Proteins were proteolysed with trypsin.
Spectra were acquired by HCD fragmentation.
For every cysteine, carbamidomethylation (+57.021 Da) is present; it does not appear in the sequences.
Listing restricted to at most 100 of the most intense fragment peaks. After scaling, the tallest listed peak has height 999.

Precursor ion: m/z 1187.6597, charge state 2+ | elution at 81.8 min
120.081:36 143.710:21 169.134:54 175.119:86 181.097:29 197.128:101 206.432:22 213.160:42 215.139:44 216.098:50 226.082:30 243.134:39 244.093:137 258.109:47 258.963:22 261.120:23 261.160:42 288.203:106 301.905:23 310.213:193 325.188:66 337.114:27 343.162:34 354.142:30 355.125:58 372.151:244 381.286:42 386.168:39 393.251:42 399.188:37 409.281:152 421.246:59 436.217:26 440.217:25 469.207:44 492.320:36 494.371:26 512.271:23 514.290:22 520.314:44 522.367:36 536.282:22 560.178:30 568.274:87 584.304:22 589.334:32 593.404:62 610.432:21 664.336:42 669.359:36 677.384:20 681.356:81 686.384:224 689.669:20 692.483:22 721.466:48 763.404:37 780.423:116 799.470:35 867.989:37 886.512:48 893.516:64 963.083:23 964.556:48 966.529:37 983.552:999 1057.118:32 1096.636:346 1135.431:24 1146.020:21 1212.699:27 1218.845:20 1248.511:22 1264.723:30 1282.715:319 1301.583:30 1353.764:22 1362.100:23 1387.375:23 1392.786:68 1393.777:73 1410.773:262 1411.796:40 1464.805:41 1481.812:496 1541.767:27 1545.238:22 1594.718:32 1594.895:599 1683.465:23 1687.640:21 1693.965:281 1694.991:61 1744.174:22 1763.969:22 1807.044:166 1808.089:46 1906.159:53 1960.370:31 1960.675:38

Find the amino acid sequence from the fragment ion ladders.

Converting the precursor at m/z 1187.6597 (2+) to neutral mass gives 2373.305 Da.

Start at 19.018 (water plus a proton) and follow the y series from the C-terminus:
y1 175.119: +156.101 = R
y2 288.203: +113.084 = L/I
y(n) 589.334: +301.131 = a gap of unknown composition
y(n) 686.384: +97.050 = P
y(n) 799.470: +113.086 = L/I
y(n) 983.552: +184.082 = a gap that could be P + S
y(n) 1096.636: +113.084 = L/I
y(n) 1282.715: +186.079 = W
y(n) 1410.773: +128.058 = Q
y(n) 1481.812: +71.039 = A
y(n) 1594.895: +113.083 = L/I
y(n) 1693.965: +99.070 = V
y(n) 1807.044: +113.079 = L/I
Delta mass, final y ion to intact peptide (MH+): 567.27 = a gap of unknown composition

b series, N-terminal end first, starting from the mass of a proton (1.007):
b2 244.093: +243.086 = a gap that could be D + Q, or E + N, or G + W
b3 372.151: +128.058 = Q
b4 469.207: +97.056 = P
b5 568.274: +99.067 = V
b6 681.356: +113.082 = L/I
b7 780.423: +99.067 = V
b8 893.516: +113.093 = L/I
b9 964.556: +71.040 = A

The steps fix [243.086 Da]QPVLVLAQWL[184.082 Da]LP[301.131 Da]LR, where a mass stands for residues that they leave open. L = Leu or Ile.

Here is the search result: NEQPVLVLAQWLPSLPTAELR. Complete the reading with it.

243.086 Da is NE, whose residues add up to 243.086.
184.082 Da is PS, whose residues add up to 184.085.
301.131 Da is TAE, whose residues add up to 301.127.
The peptide's calculated mass is 2373.306 Da.

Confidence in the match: near certain, 99%
Peaks accounted for: 169.134 = int(PV-CO), 175.119 = y1, 197.128 = int(PV), 213.160 = int(VL), 215.139 = int(EL-CO), 216.098 = a2, 226.082 = b2-H2O, 243.134 = int(EL), 244.093 = b2, 258.109 = int(EQ), 288.203 = y2, 310.213 = int(PVL), 325.188 = int(QPV), 354.142 = b3-H2O, 355.125 = b3-NH3, 372.151 = b3, 399.188 = int(PTAE), 409.281 = int(PVLV), 469.207 = b4, 512.271 = int(PTAEL), 522.367 = int(PVLVL), 568.274 = b5, 589.334 = y5, 593.404 = int(PVLVLA), 664.336 = b6-NH3, 669.359 = y6-NH3, 681.356 = b6, 686.384 = y6, 763.404 = b7-NH3, 780.423 = b7, 799.470 = y7, 893.516 = b8, 964.556 = b9, 966.529 = y9-NH3, 983.552 = y9, 1057.118 = y19-H2O++, 1096.636 = y10, 1282.715 = y11, 1410.773 = y12, 1481.812 = y13, 1594.895 = y14, 1693.965 = y15, 1807.044 = y16